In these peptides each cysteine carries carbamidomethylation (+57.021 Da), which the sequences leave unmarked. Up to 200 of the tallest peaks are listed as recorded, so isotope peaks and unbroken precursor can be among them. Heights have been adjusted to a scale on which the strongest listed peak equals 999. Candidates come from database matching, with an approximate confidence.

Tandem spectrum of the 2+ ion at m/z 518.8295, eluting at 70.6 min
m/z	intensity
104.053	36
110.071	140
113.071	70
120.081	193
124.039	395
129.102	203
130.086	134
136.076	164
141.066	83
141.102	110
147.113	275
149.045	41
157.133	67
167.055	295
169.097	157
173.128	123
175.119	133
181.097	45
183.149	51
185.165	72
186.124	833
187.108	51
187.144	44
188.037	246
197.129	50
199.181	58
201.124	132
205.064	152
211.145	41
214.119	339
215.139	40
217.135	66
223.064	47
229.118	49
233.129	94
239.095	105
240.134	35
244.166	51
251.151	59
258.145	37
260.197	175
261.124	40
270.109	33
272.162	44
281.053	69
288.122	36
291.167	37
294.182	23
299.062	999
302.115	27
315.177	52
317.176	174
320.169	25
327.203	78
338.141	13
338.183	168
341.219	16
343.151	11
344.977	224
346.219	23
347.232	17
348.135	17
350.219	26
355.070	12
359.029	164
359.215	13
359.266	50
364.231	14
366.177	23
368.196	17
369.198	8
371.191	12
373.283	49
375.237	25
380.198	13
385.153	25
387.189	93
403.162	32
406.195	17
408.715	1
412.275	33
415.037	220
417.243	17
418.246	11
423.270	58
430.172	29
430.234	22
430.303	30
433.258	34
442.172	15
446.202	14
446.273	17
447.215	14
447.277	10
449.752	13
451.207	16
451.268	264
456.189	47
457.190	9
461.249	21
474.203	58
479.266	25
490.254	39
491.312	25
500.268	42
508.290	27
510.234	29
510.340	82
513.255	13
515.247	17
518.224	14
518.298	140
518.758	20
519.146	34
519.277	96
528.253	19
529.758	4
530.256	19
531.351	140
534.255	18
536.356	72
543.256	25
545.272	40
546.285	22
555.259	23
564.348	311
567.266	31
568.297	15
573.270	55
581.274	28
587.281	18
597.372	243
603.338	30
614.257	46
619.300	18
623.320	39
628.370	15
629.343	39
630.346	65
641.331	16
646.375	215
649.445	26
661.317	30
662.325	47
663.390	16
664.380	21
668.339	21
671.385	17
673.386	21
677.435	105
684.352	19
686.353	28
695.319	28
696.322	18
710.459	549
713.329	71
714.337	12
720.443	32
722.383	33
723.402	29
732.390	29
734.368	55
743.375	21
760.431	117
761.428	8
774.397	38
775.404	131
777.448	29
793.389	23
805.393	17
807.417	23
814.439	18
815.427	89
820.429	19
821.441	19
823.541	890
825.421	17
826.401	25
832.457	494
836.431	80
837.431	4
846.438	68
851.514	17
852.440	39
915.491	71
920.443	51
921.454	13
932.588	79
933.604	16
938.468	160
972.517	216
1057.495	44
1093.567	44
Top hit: NVILSHLLK 0.99
Molecular formula: C48H85N13O12
Precursor mass error: +0.4 ppm
Explained intensity: 30%
Precursor neutral mass: 1035.644 Da
Peak identities: 147.113 [y1 +K], 260.197 [y2 +L], 373.283 [y3 +L], 510.340 [y4 +H], 597.372 [y5 +S], 710.459 [y6 +L], 823.541 [y7 +I], 412.275 [y7^2], 214.119 [b2 +NV], 327.203 [b3 +I], 664.380 [b6 +LSH], 129.102 [y1-H2O], 130.086 [y1-NH3], 760.431 [b7-NH3], 186.124 [a2], 338.183 [LSH internal], 451.268 [ILSH internal], 110.071 [imm H], 761.428 [b7-NH3 13C]
Likely also present: GM(+15.99)WDTAVLK, charge 2, m/z 518.76; its peaks: 205.064 [b2], 359.266 [y3], 430.303 [y4], 531.351 [y5], 646.375 [y6], 832.457 [y7]

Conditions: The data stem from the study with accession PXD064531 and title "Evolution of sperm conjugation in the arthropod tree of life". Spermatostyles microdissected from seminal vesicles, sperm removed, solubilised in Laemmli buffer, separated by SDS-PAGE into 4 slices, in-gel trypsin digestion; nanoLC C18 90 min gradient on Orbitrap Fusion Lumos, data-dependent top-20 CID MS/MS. Enzymatic digestion was performed using trypsin. Measured on Orbitrap Fusion Lumos.